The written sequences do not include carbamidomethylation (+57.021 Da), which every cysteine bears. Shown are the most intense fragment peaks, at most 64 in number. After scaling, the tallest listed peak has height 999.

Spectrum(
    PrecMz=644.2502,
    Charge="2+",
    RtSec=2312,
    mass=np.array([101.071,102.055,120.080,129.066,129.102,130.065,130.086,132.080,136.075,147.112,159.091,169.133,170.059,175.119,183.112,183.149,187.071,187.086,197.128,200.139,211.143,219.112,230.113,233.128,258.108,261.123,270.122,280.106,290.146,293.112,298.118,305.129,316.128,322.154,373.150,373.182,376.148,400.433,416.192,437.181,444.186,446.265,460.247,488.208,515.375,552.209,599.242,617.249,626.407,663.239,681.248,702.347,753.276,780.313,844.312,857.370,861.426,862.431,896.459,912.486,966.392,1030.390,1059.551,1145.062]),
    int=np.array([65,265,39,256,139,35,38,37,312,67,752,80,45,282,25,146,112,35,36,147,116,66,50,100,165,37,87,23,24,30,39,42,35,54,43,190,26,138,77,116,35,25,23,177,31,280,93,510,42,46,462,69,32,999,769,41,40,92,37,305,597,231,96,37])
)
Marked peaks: y1 at 175.119, y2 at 290.146, y3 at 437.181, y4 at 552.209, y5 at 681.248, y6 at 844.312, y7 at 1030.390, b2 at 129.066, b3 at 258.108, b4 at 444.186, y3-CH4SO at 373.182, y4-CH4SO at 488.208, y5-CH4SO at 617.249, y5-H2O at 663.239, y6-CH4SO at 780.313, y7-CH4SO at 966.392, a2 at 101.071, a3 at 230.113, a4 at 416.192, GE internal at 187.071, YE internal at 293.112, EW-H2O internal at 298.118, EW internal at 316.128, GEW internal at 373.150, Imm-E at 102.055, Imm-Y at 136.075, Imm-W at 159.091
Top candidate: AGEWYEDM(+15.99)DR, very strong
Chemical formula: C54H74N14O21S | Calculated mass: 1286.4874 Da | Precursor mass error: -1.2 ppm | Share of listed intensity explained: 73% | Bonds covered: 8 of 9 | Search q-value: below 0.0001 | From protein: Pyruvate kinase (A0A3Q0KH21) | Protein positions: 491-500 | Taxon: Schistosoma mansoni | Order not fixed by the main ion series: A1-G2

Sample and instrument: The sample comes from Schistosoma mansoni. Dissected worm fragments were sonicated, denatured with RapiGest, reduced, alkylated and trypsin-digested; 700 ng of peptides per run were separated over a 90 min gradient on a Q Exactive HF in positive mode with Top16 DDA. Sample conditions: material: esophageal fragment of adult worm; time: adult, 45 days after mouse infection. The protease here was trypsin. The instrument used was Q Exactive HF.